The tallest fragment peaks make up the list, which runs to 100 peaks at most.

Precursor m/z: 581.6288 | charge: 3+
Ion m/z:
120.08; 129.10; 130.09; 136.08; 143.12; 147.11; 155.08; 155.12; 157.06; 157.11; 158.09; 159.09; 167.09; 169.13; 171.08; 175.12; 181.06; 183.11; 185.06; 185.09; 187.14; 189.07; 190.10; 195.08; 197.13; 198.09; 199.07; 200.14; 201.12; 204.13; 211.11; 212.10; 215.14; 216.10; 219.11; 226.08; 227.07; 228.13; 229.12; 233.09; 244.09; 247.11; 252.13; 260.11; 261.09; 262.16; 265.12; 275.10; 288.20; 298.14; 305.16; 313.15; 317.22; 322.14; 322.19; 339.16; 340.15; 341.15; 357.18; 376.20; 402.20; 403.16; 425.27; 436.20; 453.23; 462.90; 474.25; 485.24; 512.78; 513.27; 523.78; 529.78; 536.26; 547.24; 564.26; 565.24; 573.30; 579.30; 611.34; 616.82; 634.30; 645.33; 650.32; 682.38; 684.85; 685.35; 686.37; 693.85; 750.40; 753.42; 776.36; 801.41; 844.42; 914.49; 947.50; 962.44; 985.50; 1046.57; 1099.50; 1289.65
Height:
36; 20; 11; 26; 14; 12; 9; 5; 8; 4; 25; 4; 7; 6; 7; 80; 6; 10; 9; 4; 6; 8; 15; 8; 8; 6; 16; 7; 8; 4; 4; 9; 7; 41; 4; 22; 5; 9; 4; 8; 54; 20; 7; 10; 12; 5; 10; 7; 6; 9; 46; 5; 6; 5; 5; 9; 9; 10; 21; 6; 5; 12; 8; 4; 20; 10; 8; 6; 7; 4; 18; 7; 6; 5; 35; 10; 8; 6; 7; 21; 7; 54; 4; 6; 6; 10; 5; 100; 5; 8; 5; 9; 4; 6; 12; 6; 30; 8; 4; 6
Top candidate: NELPGGEVH[Carbamidomethyl]AAWHLR, 90%
Mass error: -0.2 ppm | Intensity explained: 49% | Bond coverage: 12 of 14 | Taxon: Escherichia coli | Observed mass: 1741.865 Da | Stretches of unproven order: N1-E2, G6-E7
Annotation: 175.12 [y1] | 288.20 [y2] | 425.27 [y3] | 611.34 [y4] | 682.38 [y5] | 753.42 [y6] | 947.50 [y7] | 474.25 [y7(2+)] | 1046.57 [y8] | 523.78 [y8(2+)] | 616.82 [y10(2+)] | 1289.65 [y11] | 645.33 [y11(2+)] | 693.85 [y12(2+)] | 462.90 [y12(3+)] | 750.40 [y13(2+)] | 244.09 [b2] | 357.18 [b3] | 157.11 [y1-18] | 158.09 [y1-17] | 579.30 [y9-18(2+)] | 684.85 [y12-18(2+)] | 685.35 [y12-17(2+)] | 226.08 [b2-18] | 227.07 [b2-17] | 339.16 [b3-18] | 340.15 [b3-17] | 216.10 [a2] | 155.08 [internal-PG] | 201.12 [internal-EV-28] | 211.11 [internal-EV-18] | 212.10 [internal-PGG] | 229.12 [internal-EV] | 341.15 [internal-PGGE] | 634.30 [internal-PGGEVH[Carbamidomethyl]] | 159.09 [immonium W]

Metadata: The biological source of the sample is Escherichia coli. The digesting enzyme was trypsin. Spectra were acquired by HCD fragmentation; the instrument was Q Exactive.